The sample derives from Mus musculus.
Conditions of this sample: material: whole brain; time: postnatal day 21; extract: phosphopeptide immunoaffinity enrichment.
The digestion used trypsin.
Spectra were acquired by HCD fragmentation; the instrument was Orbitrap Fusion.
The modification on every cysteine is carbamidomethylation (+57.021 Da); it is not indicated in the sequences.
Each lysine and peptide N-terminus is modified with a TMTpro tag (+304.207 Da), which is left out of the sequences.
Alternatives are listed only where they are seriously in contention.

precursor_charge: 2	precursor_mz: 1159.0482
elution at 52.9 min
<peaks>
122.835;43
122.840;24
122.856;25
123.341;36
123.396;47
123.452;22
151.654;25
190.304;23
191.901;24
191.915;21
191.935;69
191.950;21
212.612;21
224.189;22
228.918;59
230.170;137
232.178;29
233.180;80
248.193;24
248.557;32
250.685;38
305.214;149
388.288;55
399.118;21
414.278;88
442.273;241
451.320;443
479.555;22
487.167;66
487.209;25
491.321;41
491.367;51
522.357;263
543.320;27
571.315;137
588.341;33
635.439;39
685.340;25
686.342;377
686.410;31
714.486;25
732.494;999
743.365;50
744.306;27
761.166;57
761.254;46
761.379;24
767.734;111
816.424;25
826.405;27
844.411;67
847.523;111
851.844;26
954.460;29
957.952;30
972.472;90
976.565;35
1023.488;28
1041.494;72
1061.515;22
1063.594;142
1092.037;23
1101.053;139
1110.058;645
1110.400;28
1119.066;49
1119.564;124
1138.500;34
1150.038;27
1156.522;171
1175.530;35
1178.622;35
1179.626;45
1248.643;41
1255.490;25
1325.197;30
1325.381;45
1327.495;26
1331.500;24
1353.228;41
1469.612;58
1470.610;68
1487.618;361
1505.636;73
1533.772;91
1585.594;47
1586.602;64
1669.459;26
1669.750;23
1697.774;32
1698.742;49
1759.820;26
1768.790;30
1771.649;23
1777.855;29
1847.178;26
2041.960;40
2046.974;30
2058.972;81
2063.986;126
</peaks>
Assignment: HEDGTQS(+79.97)DSEDPLAK (99%)
Monoisotopic mass: 2316.0768 Da
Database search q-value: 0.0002
From protein: Centrosomal protein of 170 kDa protein B (Cep170b, Q80U49)
Residues whose order the peaks leave open: none
Fragment assignments: 305.21 -> whole tag; 414.28 -> a1; 442.27 -> b1; 451.32 -> y1; 522.36 -> y2; 543.32 -> a2; 571.32 -> b2; 635.44 -> y3; 686.34 -> b3; 714.49 -> y4-H2O; 732.49 -> y4; 743.37 -> b4; 744.31 -> b11-H3PO4++; 826.41 -> b5-H2O; 844.41 -> b5; 847.52 -> y5; 954.46 -> b6-H2O; 972.47 -> b6; 976.57 -> y6; 1041.49 -> b7-H3PO4; 1063.59 -> y7; 1110.06 -> prec-H3PO4++; 1150.04 -> prec-H2O++; 1156.52 -> b8-H3PO4; 1178.62 -> y8; 1179.63 -> y8 M+1; 1487.62 -> b11-H3PO4; 1533.77 -> y12-H3PO4; 1585.59 -> b11; 1586.60 -> b11 M+1; 1768.79 -> b14-H3PO4; 1777.86 -> y14-H3PO4